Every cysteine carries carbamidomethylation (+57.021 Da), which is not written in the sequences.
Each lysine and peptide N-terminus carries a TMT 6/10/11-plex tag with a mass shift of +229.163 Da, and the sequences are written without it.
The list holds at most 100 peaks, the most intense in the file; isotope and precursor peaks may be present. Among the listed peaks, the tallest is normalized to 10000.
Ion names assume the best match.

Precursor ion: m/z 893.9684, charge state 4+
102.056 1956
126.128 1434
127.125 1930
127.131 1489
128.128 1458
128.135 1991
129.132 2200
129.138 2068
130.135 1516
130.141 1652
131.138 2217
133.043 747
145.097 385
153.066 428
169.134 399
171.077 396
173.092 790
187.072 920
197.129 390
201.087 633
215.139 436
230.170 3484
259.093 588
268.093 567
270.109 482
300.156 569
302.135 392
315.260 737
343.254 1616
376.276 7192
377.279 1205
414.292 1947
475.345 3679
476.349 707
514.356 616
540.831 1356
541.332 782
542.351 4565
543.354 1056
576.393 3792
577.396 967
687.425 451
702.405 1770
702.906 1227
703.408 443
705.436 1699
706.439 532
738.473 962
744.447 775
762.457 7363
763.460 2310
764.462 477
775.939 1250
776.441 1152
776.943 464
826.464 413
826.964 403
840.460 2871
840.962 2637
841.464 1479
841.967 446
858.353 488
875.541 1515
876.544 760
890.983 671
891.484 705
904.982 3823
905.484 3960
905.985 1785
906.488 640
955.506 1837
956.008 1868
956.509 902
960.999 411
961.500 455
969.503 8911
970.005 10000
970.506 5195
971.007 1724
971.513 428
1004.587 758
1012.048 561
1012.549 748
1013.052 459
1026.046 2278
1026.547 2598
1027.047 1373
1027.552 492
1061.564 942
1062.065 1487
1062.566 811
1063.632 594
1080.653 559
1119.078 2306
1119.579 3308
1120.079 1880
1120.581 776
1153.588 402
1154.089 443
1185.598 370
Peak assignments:
- 376.276: y1
- 475.345: y2
- 576.393: y3
- 705.436: y4
- 762.457: y5
- 875.541: y6
- 1004.587: y7
- 343.254: b1
- 414.292: b2
- 542.351: b3
- 738.473: b5
- 1080.653: b7
- 540.831: b7(2+)
- 702.405: b10(2+)
- 775.939: b11(2+)
- 840.460: b12(2+)
- 904.982: b13(2+)
- 969.503: b14(2+)
- 1026.046: b15(2+)
- 1061.564: b16(2+)
- 1119.078: b17(2+)
- 687.425: y4-H2O
- 744.447: y5-H2O
- 1063.632: b7-NH3
- 315.260: a1
- 514.356: a3
- 145.097: internal TA-CO
- 169.134: internal PV-CO
- 173.092: internal TA
- 187.072: internal AD
- 197.129: internal PV
- 201.087: internal AE
- 259.093: internal EE
- 300.156: internal LAD
- 302.135: internal TAE
- 102.056: imm. E
- 133.043: imm. C(cam)
- 230.170: whole tag
- 126.128: reporter ion
- 127.125: reporter ion
- 127.131: reporter ion
- 128.128: reporter ion
- 128.135: reporter ion
- 129.132: reporter ion
- 129.138: reporter ion
- 130.135: reporter ion
- 130.141: reporter ion
- 131.138: reporter ion
- 377.279: y1 13C
- 476.349: y2 13C
- 541.332: b7(2+) 13C
- 543.354: b3 13C
- 577.396: y3 13C
- 702.906: b10(2+) 13C
- 703.408: b10(2+) 13C2
- 706.439: y4 13C
- 763.460: y5 13C
- 764.462: y5 13C2
- 776.441: b11(2+) 13C
- 776.943: b11(2+) 13C2
- 840.962: b12(2+) 13C
- 841.464: b12(2+) 13C2
- 841.967: b12(2+) 13C3
- 876.544: y6 13C
- 905.484: b13(2+) 13C
- 905.985: b13(2+) 13C2
- 906.488: b13(2+) 13C3
- 970.005: b14(2+) 13C
- 970.506: b14(2+) 13C2
- 971.007: b14(2+) 13C3
- 1026.547: b15(2+) 13C
- 1027.047: b15(2+) 13C2
- 1027.552: b15(2+) 13C3
- 1062.065: b16(2+) 13C
- 1062.566: b16(2+) 13C2
- 1119.579: b17(2+) 13C
- 1120.079: b17(2+) 13C2
- 1120.581: b17(2+) 13C3
Suggested sequence: LAQPVWRPPEFEEELADCTAELGETVK
Chance of being right: 99%
Not ruled out: none
Calculated mass: 3571.8274 Da; Error: +4.8 ppm; Intensity explained: 91%; Backbone bonds with an ion: 20 of 26; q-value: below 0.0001; Source protein: Obscurin (Obscn, A2AAJ9); Location: 6955-6981; Organism: Mus musculus; Order taken from the database: P4-V5, W6-R7, P8-E10, C18-A20

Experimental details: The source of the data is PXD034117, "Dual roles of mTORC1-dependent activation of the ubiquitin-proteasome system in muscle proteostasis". Derived from Mus musculus. For digestion, trypsin was used. Measured on Q Exactive HF.